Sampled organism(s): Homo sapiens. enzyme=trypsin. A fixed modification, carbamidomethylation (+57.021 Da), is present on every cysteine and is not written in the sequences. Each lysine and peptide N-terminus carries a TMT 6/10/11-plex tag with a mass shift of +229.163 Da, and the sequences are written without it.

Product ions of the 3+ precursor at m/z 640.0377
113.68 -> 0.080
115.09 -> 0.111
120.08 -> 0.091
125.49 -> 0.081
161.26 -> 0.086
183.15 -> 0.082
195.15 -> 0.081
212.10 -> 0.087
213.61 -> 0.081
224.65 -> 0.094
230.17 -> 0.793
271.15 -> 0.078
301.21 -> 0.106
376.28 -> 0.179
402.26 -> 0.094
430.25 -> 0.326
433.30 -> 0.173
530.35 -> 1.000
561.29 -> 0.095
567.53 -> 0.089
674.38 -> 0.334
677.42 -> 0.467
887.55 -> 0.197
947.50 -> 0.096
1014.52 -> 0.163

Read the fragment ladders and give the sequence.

Given a precursor m/z of 640.0377 and a charge of 3+, the neutral mass equals 1917.091 Da.

y ladder, starting at 19.018 for water plus a proton, read from the C-terminus:
y1 376.28: +357.26 = K(+229.16)
y2 433.30: +57.02 = G
y3 530.35: +97.05 = P
y4 677.42: +147.07 = F
y6 887.55: +210.13 = a gap consistent with L/I + P
What is left from the last y ion to MH+: 1030.55 = an open gap

b series from the N-terminal end, starting value H+ (1.007):
b1 301.21: +300.20 = A with the terminal +229.16
b2 430.25: +129.04 = E
b3 561.29: +131.04 = M
b4 674.38: +113.09 = L/I

From b 674.38, y 887.55 and the neutral mass: 357.18 = an open gap

Sequence with mass gaps: AEML[357.18][210.13]FPGK. Mass does not tell L from I, so L stands for either.

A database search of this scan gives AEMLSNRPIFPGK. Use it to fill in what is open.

SNR weighs 357.176, for the gap of 357.18.
PI weighs 210.137, for the gap of 210.13.
The whole peptide comes to 1917.091 Da, against 1917.091 measured.

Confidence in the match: near certain, 99%
What each peak is:
immonium F 120.08
tag ion 230.17
b1 301.21
y1 376.28
a2 402.26
b2 430.25
y2 433.30
y3 530.35
b3 561.29
b4 674.38
y4 677.42
y6 887.55
b7-NH3 1014.52